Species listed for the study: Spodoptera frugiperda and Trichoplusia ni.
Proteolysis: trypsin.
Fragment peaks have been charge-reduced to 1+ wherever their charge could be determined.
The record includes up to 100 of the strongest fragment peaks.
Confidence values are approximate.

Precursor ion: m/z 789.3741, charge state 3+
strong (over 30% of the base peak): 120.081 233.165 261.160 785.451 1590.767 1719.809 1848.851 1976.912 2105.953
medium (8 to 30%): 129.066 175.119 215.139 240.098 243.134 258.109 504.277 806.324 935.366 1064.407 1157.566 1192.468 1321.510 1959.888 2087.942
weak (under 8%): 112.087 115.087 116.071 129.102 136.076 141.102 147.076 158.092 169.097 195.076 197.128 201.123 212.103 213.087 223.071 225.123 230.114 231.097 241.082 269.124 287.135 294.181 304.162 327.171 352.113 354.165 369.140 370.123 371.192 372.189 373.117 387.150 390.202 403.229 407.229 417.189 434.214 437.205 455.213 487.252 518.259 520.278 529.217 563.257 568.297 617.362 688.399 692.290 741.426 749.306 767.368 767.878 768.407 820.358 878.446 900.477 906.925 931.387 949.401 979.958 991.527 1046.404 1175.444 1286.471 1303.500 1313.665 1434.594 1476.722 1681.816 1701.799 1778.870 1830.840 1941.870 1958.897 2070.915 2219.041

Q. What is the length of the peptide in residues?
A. Number of residues: 20.

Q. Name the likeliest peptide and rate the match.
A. FLEQEEGGYRPC(cam)DPAITVER (confidence 0.99)

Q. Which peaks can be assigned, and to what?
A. immonium R-NH3 = 112.09 | immonium F = 120.08 | immonium Y = 136.08 | int PA-CO = 141.10 | y1-NH3+ = 158.09 | int PA = 169.10 | y1+ = 175.12 | int IT-H2O = 197.13 | int TV = 201.12 | int DP = 213.09 | int IT = 215.14 | int LE-H2O = 225.12 | int EQ-CO = 230.11 | a2+ = 233.17 | int EQ-H2O = 240.10 | int LE = 243.13 | int EQ = 258.11 | b2+ = 261.16 | y2-NH3+ = 287.14 | y2+ = 304.16 | int EQE-H2O = 369.14 | int LEQ = 371.19 | b3-H2O+ = 372.19 | int PC(cam)D = 373.12 | int EQE = 387.15 | b3+ = 390.20 | y3+ = 403.23 | int GGYR = 434.21 | y4-NH3+ = 487.25 | y4+ = 504.28 | b4+ = 518.26 | int RPC(cam)D = 529.22 | y5+ = 617.36 | y6+ = 688.40 | y7+ = 785.45 | y8+ = 900.48 | y17-H2O++ = 979.96 | y10+ = 1157.57 | y11+ = 1313.67 | y12+ = 1476.72 | y14+ = 1590.77 | y15-H2O+ = 1701.80 | y15+ = 1719.81 | y16-H2O+ = 1830.84 | y16+ = 1848.85 | y17-H2O+ = 1958.90 | y17-NH3+ = 1959.89 | y17+ = 1976.91 | y18-H2O+ = 2087.94 | y18+ = 2105.95 | y19+ = 2219.04

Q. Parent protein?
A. Spectrin beta chain, non-erythrocytic 2 (LOC118267743, A0A9R0DMT1, Spodoptera frugiperda), residues 590 to 609.